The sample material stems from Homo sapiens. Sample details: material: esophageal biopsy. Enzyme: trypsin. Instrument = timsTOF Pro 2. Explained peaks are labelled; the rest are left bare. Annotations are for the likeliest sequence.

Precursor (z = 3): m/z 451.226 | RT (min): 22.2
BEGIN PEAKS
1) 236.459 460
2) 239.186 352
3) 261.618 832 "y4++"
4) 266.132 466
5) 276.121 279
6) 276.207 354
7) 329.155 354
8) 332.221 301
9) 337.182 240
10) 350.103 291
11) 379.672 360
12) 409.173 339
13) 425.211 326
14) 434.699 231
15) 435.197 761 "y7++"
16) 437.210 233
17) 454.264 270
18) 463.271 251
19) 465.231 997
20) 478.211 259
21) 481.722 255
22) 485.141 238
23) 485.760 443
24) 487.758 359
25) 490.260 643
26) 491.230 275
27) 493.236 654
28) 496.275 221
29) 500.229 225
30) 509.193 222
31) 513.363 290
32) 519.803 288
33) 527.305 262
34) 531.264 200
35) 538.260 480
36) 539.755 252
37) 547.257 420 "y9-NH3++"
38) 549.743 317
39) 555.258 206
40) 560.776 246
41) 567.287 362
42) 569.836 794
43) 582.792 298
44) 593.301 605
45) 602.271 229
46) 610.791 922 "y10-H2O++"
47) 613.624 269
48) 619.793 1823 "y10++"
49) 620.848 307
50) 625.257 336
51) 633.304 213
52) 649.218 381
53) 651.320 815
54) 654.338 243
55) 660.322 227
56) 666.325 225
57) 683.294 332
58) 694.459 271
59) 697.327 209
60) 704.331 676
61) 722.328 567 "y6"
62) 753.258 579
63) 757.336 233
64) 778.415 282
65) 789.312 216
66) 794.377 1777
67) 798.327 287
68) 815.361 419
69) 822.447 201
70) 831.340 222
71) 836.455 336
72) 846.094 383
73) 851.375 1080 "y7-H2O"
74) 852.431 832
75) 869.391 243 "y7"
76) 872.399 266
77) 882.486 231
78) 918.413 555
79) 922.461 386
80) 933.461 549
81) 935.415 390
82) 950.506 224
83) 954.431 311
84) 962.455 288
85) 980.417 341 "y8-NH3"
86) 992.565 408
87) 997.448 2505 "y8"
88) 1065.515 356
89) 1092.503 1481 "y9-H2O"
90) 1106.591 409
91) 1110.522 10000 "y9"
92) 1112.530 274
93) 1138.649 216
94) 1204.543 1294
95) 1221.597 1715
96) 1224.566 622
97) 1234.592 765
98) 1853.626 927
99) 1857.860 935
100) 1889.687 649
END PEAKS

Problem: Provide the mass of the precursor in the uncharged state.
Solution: The m/z less the proton mass (1.00728), all multiplied by 3, is 1350.656 Da.

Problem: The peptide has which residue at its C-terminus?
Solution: It is arginine (R).

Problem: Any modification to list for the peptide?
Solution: Yes, the peptide has oxidation on M9.

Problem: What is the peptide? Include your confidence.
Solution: LQLQFEAEM[Oxidation]AR [98%]

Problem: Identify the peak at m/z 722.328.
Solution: Peak m/z 722.328 -> y6: the last 6 residues (EAEMAR), charge 1+.